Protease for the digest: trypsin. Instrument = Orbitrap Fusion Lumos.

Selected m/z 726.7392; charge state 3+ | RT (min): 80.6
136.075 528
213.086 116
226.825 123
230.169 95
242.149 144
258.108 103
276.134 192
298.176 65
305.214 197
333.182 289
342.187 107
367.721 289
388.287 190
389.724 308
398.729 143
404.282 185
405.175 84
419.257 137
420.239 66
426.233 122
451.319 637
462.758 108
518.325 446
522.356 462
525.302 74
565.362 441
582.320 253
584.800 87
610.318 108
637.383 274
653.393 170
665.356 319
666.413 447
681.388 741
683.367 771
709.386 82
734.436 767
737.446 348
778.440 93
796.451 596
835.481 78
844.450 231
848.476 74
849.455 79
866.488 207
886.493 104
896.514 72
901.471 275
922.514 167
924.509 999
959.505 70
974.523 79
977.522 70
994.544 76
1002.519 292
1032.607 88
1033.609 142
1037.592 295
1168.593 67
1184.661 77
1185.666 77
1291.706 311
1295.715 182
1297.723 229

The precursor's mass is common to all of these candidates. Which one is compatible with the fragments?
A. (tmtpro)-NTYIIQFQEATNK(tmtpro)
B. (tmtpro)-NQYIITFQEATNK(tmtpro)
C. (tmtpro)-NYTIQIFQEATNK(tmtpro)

Chosen: C ((tmtpro)-NYTIQIFQEATNK(tmtpro)).

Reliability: 99%
Fragment matches: Imm-Y at 136.08 | IQ internal at 242.15 | QE internal at 258.11 | FQ internal at 276.13 | whole tag at 305.21 | FQE internal at 405.18 | b1 at 419.26 | y1 at 451.32 | y2 at 565.36 | b2 at 582.32 | b3-H2O at 665.36 | y3 at 666.41 | b3 at 683.37 | y4 at 737.45 | b4-H2O at 778.44 | b4 at 796.45 | y5-H2O at 848.48 | y5-NH3 at 849.46 | y5 at 866.49 | a5 at 896.51 | b5 at 924.51 | y6-NH3 at 977.52 | y6 at 994.54 | b6 at 1037.59 | b7 at 1184.66 | b7 M+1 at 1185.67
Further peaks fit a co-eluting peptide: (tmtpro)-VNYYGTPSPLSQVASISTPDAK(tmtpro), charge 4, m/z 726.65; its peaks: b2 at 518.33 | y2 at 522.36 | y3 at 637.38 | b3 at 681.39 | y4 at 734.44 | y5 at 835.48 | b4 at 844.45 | b5 at 901.47 | y6 at 922.51 | b6 at 1002.52